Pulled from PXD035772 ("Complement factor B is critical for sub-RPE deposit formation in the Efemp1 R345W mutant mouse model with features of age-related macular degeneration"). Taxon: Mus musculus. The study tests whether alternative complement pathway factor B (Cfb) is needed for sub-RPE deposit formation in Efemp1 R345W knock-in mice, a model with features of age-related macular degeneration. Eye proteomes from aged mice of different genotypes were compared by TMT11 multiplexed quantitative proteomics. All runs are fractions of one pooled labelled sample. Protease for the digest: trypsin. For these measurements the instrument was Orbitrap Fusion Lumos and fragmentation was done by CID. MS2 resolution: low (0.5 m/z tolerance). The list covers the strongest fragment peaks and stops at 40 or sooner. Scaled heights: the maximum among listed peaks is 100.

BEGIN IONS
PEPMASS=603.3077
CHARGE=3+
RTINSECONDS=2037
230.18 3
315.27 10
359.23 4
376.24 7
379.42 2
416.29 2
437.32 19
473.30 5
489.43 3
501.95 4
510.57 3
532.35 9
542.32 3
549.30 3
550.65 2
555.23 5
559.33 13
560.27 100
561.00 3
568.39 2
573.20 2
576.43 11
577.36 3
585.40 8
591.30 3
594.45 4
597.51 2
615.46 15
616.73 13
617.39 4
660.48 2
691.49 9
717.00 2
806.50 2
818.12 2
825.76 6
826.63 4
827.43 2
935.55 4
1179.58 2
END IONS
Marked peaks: 437.32 is b5++; 616.73 is b8++; 559.33 is b7++ or y3-NH3+; 576.43 is y3+; 315.27 is b3++; 691.49 is y4+; 376.24 is y1+; 501.95 is b6++; 359.23 is y1-NH3+; 935.55 is y6+; 577.36 is y3+ isotope; 489.43 is y2+; 597.51 is prec-H2O+++; 1179.58 is y8+; 660.48 is b9++; 717.00 is b10++; 806.50 is y5+
Sequence: (+229.16)-RQDEDEDDSLK(+229.16) - 99%
Mods: a TMT 6/10/11-plex tag on the N-terminus and a TMT 6/10/11-plex tag on K11; Molecular formula: C68[13C]8H124N18[15N]2O30; Matched intensity: 36%; Bonds covered: 7 of 10; Protein match: FRY like transcription coactivator (Fryl, F8VQ05); Location: 1330-1340; Taxon: Mus musculus; Residues the ladder does not order: R1-D3, E4-D5